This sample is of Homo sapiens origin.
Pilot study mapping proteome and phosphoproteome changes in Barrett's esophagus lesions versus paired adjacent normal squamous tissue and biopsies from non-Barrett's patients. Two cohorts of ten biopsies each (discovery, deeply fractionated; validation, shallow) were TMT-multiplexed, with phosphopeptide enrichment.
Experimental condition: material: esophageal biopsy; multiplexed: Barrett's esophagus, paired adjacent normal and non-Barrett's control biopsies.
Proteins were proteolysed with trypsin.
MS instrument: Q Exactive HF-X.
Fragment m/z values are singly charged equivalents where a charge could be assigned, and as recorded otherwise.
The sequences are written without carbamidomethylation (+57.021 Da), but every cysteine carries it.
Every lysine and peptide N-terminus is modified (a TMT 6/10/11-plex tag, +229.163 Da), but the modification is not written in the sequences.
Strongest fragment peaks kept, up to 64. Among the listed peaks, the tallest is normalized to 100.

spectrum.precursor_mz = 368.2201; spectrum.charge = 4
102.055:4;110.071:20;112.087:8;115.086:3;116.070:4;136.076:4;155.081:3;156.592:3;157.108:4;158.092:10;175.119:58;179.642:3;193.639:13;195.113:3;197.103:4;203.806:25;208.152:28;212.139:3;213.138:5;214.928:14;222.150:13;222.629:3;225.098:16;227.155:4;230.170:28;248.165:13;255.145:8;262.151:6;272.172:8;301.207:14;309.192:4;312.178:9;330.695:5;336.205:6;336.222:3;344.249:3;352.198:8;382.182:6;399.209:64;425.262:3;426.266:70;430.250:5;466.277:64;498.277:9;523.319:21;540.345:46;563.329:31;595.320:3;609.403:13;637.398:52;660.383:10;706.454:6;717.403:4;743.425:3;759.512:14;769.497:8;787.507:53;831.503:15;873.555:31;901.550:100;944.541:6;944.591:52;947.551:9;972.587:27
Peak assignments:
175.119 → y1+
312.178 → y2+
156.592 → y2++
399.209 → y3+
498.277 → y4+
301.207 → b1+
430.250 → b2+
787.507 → b3+
901.550 → b4+
972.587 → b5+
157.108 → y1-H2O+
158.092 → y1-NH3+
382.182 → y3-NH3+
769.497 → b3-H2O+
759.512 → a3+
873.555 → a4+
944.591 → a5+
102.055 → Imm-E
110.071 → Imm-H
112.087 → Imm-R-NH3
230.170 → cleaved tag
Proposed peptide: AEKNAVSHR
Confidence: 99%
Other contenders: none
Modified residues: only the fixed ones | Molecular formula: C57[13C]8H110N18[15N]2O18 | Precursor mass error: -0.2 ppm | Bonds covered: 8 of 8 | Source protein: Inosine triphosphate pyrophosphatase (ITPA, Q9BY32) | Location: 170-178 | Taxon: Homo sapiens | Order taken from the database: none